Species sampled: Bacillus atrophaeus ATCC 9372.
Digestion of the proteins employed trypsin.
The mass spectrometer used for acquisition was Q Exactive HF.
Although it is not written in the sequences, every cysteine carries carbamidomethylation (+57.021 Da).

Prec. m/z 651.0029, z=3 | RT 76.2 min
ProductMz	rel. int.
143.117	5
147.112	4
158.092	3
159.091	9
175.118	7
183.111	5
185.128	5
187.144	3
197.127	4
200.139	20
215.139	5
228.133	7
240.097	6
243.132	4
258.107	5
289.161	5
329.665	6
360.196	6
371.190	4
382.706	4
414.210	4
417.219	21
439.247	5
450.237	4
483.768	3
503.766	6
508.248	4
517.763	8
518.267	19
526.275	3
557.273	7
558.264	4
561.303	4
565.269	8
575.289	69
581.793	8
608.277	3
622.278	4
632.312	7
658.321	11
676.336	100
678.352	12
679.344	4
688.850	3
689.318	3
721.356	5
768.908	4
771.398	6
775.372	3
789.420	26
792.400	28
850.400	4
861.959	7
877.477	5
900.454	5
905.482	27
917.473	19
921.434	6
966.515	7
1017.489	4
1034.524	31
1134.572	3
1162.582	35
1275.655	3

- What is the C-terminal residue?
  It is arginine (R).

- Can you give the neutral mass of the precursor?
  The calculation (m/z − 1.00728) × 3 returns 1949.987 Da.

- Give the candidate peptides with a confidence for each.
  * LAGEHGINLEQITGTGAGGR (99%)

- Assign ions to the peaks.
  158.092 = y1-NH3; 175.118 = y1; 185.128 = b2; 187.144 = int IT-CO; 197.127 = int IT-H2O; 200.139 = int IN-CO; 215.139 = int IT; 228.133 = int IN; 240.097 = int EQ-H2O; 243.132 = int LE; 258.107 = int EQ; 289.161 = y3; 329.665 = y8-H2O²⁺; 360.196 = y4; 371.190 = b4; 417.219 = y5; 450.237 = y10-H2O²⁺; 508.248 = b5; 517.763 = b10²⁺; 518.267 = y6; 557.273 = y7-H2O; 558.264 = y7-NH3; 565.269 = b6; 575.289 = y7; 581.793 = b11²⁺; 658.321 = y8-H2O; 676.336 = y8; 678.352 = b7; 688.850 = b13²⁺; 771.398 = y9-H2O; 775.372 = b8-NH3; 789.420 = y9; 792.400 = b8; 900.454 = y10-NH3; 905.482 = b9; 917.473 = y10; 1017.489 = b10-NH3; 1034.524 = b10; 1162.582 = b11; 1275.655 = b12

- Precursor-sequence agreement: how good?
  -2.6 ppm, based on a calculated m/z of 651.0046.

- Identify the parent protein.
  Dihydrolipoamide acetyltransferase component of pyruvate dehydrogenase complex (BATR1942_10320, A0ABM5LYI3), residues 124 to 143.